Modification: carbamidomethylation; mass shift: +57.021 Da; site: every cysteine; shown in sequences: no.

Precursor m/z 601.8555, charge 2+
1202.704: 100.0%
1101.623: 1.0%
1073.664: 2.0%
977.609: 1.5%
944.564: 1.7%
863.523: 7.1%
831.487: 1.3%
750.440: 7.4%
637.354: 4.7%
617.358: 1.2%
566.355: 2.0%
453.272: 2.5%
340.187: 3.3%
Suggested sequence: EPLIK[+86.0368]FLTR
Certainty: 0.35
Peak labels: 1202.704 = precursor, 750.440 = y5, 863.523 = y6, 340.187 = b3, 453.272 = b4, 1073.664 = y8

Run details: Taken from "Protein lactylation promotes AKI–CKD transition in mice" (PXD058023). Biological source: Mus musculus. The sample: material: kidney. The proteins were cleaved with trypsin. Instrument used: timsTOF Pro. Fragments with a clear isotope pattern were recalculated as singly charged ions.